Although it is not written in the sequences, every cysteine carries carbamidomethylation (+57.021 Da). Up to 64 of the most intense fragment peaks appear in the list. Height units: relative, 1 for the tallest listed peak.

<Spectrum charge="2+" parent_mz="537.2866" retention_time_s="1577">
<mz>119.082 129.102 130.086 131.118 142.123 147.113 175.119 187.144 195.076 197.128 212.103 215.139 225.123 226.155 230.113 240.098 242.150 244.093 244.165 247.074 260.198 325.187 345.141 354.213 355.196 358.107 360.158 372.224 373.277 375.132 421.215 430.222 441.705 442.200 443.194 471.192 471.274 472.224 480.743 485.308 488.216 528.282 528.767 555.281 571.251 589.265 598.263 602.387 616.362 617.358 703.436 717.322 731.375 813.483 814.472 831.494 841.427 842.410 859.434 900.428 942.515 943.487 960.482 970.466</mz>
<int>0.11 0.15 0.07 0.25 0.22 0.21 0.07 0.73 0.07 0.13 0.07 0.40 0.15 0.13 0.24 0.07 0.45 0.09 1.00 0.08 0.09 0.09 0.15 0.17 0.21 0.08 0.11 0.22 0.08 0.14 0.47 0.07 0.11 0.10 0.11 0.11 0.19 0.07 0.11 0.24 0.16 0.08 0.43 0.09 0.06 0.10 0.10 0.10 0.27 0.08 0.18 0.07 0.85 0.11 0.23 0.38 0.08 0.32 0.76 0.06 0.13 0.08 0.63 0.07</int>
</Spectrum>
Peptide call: ITQDMLQPK
Conf.: 0.99
Alternatives: -
Calculated mass: 1072.5587 Da
Share of listed intensity explained: 67%
Bonds covered: 7 of 8
Precursor neutral mass: 1072.559 Da
Order taken from the database: D4-M5
Fragment assignments:
y1	147.113
y2	244.165
y3	372.224
y4	485.308
y6	731.375
y7	859.434
y7^2+	430.222
y8	960.482
y8^2+	480.743
b2	215.139
b5	589.265
y1-H2O	129.102
y1-NH3	130.086
y2-H2O	226.155
y3-H2O	354.213
y3-NH3	355.196
y7-H2O	841.427
y7-NH3	842.410
y7-H2O^2+	421.215
b2-H2O	197.128
b3-H2O	325.187
b5-H2O	571.251
a2	187.144
prec-H2O^2+	528.282
int(TQ-H2O)	212.103
int(TQ)	230.113
int(LQ)	242.150
int(QD)	244.093
int(DM)	247.074
int(TQD)	345.141
int(DML)	360.158
int(QDM)	375.132
int(QDML)	488.216

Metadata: Sample conditions: run type: standard. Ions fragmented via HCD. Source: synthetic peptides.